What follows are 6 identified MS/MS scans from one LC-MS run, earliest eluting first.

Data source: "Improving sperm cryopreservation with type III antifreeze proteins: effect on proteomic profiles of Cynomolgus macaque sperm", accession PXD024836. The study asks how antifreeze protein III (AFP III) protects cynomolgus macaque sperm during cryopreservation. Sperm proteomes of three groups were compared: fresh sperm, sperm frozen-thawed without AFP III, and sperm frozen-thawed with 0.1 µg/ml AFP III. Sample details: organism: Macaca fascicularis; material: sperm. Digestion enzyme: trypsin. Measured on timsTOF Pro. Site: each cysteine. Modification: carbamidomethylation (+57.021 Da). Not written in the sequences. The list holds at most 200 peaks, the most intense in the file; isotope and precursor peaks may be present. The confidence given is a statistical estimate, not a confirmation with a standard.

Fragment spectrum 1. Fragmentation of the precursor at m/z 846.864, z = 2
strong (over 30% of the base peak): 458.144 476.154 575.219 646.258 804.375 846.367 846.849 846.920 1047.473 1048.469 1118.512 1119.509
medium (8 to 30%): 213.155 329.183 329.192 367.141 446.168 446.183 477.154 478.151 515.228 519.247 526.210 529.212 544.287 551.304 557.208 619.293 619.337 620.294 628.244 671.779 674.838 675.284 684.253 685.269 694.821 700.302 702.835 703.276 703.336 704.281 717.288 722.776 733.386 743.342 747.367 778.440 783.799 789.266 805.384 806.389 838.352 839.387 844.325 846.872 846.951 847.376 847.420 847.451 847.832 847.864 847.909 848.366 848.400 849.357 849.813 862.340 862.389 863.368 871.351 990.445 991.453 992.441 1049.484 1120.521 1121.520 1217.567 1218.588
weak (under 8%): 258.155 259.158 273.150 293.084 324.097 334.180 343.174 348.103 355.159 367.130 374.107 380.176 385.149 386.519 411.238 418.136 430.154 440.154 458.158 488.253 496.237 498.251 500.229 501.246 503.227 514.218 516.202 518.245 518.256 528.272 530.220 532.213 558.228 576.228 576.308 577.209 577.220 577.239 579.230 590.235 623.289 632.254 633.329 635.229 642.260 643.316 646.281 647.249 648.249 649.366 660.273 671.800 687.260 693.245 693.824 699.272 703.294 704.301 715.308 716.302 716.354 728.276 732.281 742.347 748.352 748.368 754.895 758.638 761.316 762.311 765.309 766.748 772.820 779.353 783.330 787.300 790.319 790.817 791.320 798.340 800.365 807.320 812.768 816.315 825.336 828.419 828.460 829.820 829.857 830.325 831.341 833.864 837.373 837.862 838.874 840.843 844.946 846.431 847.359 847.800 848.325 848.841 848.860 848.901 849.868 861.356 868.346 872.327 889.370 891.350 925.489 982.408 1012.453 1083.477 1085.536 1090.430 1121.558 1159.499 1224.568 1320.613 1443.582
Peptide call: ECWVAGWGQTNAADK, 99%
Observed mass: 1691.713 Da
Marked peaks: 446.183 internal CWV, 458.144 b3-H2O, 476.154 b3, 477.154 b3 isotope, 515.228 y10-H2O^2+, 518.256 y5, 557.208 b4-H2O, 575.219 b4, 576.228 b4 isotope, 619.293 y6, 620.294 y6 isotope, 628.244 b5-H2O, 646.258 b5, 675.284 a6, 685.269 b6-H2O, 693.824 y13-NH3^2+, 703.276 b6, 747.367 y7, 748.368 y7 isotope, 804.375 y8, 805.384 y8 isotope, 806.389 y8 2nd isotope, 837.862 parent-H2O^2+, 838.352 parent-NH3^2+, 861.356 a7, 871.351 b7-H2O, 889.370 b7, 990.445 y9, 991.453 y9 isotope, 1047.473 y10, 1048.469 y10 isotope, 1118.512 y11, 1119.509 y11 isotope, 1120.521 y11 2nd isotope, 1217.567 y12

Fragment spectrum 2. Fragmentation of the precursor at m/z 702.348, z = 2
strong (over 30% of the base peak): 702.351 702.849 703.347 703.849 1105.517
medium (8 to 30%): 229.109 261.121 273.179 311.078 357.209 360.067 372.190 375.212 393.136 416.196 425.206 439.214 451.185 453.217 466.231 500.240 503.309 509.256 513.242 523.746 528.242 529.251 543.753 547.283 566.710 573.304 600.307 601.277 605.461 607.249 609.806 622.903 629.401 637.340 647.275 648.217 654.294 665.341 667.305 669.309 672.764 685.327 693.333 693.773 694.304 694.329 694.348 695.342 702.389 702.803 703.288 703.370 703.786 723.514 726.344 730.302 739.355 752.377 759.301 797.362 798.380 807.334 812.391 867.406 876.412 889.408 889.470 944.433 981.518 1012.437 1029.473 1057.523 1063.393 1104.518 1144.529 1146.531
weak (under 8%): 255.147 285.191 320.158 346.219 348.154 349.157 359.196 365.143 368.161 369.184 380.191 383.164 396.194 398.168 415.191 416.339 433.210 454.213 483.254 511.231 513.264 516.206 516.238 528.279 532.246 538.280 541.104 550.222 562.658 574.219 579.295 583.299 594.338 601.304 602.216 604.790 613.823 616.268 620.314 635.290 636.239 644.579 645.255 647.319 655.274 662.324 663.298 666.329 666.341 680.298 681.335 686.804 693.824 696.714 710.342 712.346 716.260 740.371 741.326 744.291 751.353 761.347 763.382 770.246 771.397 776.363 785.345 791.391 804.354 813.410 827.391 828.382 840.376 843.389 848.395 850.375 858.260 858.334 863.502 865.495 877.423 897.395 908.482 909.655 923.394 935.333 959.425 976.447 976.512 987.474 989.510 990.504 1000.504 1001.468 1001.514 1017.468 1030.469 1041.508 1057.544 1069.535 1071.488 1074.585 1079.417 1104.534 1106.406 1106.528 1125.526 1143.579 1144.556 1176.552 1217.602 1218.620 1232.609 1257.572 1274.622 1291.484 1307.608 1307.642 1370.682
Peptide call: WLDLHSNYIDK, 90%
Observed mass: 1402.681 Da
Marked peaks: 357.209 y3-H2O, 415.191 b3, 425.206 b7-NH3^2+, 528.279 b4, 538.280 y4, 543.753 y9-H2O^2+, 600.307 y10-H2O^2+, 635.290 y5-NH3, 637.340 a5, 647.319 b5-H2O, 665.341 b5, 666.341 b5 isotope, 693.333 parent-H2O^2+, 693.824 parent-NH3^2+, 702.351 parent^2+, 702.849 parent^2+ isotope, 703.347 parent^2+ 2nd isotope, 703.849 parent^2+ 3rd isotope, 739.355 y6, 752.377 b6, 848.395 b7-H2O, 876.412 y7, 877.423 y7 isotope, 989.510 y8, 1012.437 b8-NH3, 1029.473 b8, 1030.469 b8 isotope, 1104.518 y9, 1125.526 b9-NH3, 1217.602 y10, 1257.572 b10

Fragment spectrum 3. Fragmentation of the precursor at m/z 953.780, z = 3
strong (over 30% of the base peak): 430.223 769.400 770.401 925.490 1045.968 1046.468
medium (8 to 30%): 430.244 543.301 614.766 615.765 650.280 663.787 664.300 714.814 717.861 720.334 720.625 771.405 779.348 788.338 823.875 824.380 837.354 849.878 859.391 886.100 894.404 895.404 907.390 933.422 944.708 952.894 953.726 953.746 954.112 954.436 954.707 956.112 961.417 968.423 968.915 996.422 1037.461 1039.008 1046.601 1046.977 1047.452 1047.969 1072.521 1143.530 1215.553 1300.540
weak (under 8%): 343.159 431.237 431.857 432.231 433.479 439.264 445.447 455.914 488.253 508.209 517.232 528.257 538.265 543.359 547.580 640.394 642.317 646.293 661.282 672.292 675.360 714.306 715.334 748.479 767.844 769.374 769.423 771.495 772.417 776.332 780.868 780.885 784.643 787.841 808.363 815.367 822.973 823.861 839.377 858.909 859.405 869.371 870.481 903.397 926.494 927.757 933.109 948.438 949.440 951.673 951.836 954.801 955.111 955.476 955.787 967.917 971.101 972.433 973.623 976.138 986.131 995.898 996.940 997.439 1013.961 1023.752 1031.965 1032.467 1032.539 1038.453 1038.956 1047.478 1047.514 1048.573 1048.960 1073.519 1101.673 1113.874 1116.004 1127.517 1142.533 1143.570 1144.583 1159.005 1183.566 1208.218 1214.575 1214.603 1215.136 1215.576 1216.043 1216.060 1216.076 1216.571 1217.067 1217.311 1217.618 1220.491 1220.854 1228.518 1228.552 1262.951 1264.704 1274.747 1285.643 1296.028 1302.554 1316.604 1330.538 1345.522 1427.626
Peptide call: TPHCFLTDQGAAQFAAAM(+15.99)GVPEIPGEK, 90%
Observed mass: 2858.318 Da
Marked peaks: 430.223 y4, 528.257 y10-NH3^2+, 543.301 y5, 614.766 b11^2+, 650.280 b12^2+, 714.306 b13^2+, 769.400 y7, 770.401 y7 isotope, 771.405 y7 2nd isotope, 779.348 b14-NH3^2+, 780.885 y15^2+, 787.841 b14^2+, 839.377 b7-H2O, 849.878 b16-H2O^2+, 858.909 b16^2+, 859.405 b16^2+ isotope, 894.404 b17^2+, 925.490 y9, 926.494 y9 isotope, 967.917 b18^2+, 972.433 b8, 996.422 b19^2+, 1037.461 b20-NH3^2+, 1045.968 b20^2+, 1046.468 b20^2+ isotope, 1046.977 b20^2+ 2nd isotope, 1047.478 b20^2+ 3rd isotope, 1072.521 y10, 1073.519 y10 isotope, 1143.570 y11, 1144.583 y11 isotope, 1159.005 b22^2+, 1214.603 y12, 1215.576 b23^2+, 1216.076 b23^2+ isotope, 1216.571 b23^2+ 2nd isotope, 1217.067 b23^2+ 3rd isotope, 1228.552 b11, 1285.643 y13, 1427.626 b13

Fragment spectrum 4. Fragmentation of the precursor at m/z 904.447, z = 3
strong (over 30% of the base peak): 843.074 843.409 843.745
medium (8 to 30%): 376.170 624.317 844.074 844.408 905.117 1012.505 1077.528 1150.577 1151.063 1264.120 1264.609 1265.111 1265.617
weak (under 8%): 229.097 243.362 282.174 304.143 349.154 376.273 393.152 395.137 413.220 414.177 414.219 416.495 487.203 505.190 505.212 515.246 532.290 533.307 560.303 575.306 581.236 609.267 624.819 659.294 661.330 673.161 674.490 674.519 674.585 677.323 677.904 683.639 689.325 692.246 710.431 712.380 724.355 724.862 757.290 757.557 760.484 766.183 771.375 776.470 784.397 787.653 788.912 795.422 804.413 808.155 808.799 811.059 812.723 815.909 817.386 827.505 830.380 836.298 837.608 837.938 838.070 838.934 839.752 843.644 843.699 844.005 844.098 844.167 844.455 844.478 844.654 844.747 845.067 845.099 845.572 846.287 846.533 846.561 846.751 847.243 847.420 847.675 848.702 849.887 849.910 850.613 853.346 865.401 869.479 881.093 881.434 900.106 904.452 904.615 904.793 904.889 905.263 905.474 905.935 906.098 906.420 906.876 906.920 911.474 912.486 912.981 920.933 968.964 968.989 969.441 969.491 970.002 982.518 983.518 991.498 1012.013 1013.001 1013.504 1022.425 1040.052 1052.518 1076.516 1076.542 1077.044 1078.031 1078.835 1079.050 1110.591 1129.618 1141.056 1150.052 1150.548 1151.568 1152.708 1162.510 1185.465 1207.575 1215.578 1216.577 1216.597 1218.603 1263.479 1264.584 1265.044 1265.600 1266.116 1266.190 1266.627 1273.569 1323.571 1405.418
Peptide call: ALPMFESNFVQVTHQGGPVFVNHR, 90%
Observed mass: 2710.319 Da
Marked peaks: 413.220 b4, 624.317 y11^2+, 624.819 y11^2+ isotope, 661.330 a6, 689.325 b6, 837.938 y15^2+, 843.074 y22^3+, 843.409 y22^3+ isotope, 843.745 y22^3+ 2nd isotope, 844.074 y22^3+ 3rd isotope, 865.401 b15^2+, 904.452 parent^3+, 904.793 parent^3+ isotope, 911.474 y16^2+, 982.518 y9, 1012.013 y18^2+, 1076.542 y19^2+, 1110.591 y10, 1141.056 y20-H2O^2+, 1150.052 y20^2+, 1150.548 y20^2+ isotope, 1215.578 y21^2+, 1264.120 y22^2+, 1264.609 b11

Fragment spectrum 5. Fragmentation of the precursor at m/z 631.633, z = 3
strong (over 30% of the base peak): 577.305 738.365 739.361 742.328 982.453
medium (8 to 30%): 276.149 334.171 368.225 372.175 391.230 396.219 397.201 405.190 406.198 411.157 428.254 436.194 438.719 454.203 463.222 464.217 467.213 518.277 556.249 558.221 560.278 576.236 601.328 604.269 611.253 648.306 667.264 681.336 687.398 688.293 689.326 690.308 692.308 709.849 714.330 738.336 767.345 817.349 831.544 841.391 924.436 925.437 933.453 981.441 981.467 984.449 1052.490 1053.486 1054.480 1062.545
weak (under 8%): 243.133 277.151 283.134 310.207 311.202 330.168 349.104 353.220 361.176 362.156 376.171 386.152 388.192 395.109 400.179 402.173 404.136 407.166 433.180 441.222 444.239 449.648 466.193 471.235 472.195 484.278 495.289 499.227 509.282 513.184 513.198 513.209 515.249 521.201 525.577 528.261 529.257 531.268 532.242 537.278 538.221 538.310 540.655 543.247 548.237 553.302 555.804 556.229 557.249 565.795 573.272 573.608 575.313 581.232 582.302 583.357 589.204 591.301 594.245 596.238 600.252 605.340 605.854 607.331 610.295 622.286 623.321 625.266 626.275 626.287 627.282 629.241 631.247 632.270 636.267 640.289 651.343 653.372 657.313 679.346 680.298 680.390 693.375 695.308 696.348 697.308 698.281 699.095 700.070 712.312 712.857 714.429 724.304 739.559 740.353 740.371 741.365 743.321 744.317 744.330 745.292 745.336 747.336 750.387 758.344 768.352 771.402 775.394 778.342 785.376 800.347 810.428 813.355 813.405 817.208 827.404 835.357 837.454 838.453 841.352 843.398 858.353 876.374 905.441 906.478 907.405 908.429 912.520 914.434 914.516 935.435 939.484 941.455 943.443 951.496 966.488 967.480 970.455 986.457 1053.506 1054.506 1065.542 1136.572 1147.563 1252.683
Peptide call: GPQICWVAGWGYIEEK, 99%
Observed mass: 1891.877 Da
Marked peaks: 276.149 y2, 277.151 y2 isotope, 283.134 b3, 334.171 internal GYI, 361.176 y6-NH3^2+, 368.225 a4, 372.175 internal IEE, 396.219 b4, 405.190 y3, 407.166 internal WGY, 454.203 y7-NH3^2+, 499.227 internal PQIC, 518.277 y4, 556.249 b5, 557.249 b5 isotope, 681.336 y5, 714.330 a6, 724.304 b6-H2O, 738.365 y6, 742.328 b6, 841.391 b7, 907.405 y7-NH3, 924.436 y7, 925.437 y7 isotope, 981.467 y8, 1052.490 y9, 1053.486 y9 isotope, 1054.480 y9 2nd isotope

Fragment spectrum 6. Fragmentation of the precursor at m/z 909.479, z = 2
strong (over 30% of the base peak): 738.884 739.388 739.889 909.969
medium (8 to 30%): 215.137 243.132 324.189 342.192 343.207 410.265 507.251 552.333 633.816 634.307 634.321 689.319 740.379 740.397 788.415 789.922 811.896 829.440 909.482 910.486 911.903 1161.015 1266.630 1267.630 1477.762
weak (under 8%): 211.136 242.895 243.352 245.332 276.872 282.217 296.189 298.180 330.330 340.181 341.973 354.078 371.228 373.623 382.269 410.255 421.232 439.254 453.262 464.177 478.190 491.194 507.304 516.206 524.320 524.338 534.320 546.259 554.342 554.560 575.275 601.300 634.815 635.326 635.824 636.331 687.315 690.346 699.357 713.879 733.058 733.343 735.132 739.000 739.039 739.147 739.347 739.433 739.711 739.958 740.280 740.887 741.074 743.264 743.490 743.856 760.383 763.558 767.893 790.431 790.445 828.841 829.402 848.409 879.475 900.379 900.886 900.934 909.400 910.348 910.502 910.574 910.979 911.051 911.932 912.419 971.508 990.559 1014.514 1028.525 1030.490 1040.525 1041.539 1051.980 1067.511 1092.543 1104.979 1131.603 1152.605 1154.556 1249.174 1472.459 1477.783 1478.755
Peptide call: ELVPLPEYSGIISLCK, 90%
Observed mass: 1816.943 Da
Marked peaks: 215.137 a2, 243.132 b2, 324.189 b3-H2O, 340.181 internal LPE, 342.192 b3, 371.228 internal SGII, 421.232 b4-H2O, 439.254 b4, 507.251 y4, 524.338 a5, 534.320 b5-H2O, 552.333 b5, 633.816 y11^2+, 634.321 y11^2+ isotope, 690.346 y12^2+, 738.884 y13^2+, 788.415 y14^2+, 790.445 y7, 909.482 parent^2+, 1028.525 b9, 1040.525 y9, 1067.511 b10-H2O, 1266.630 y11, 1267.630 y11 isotope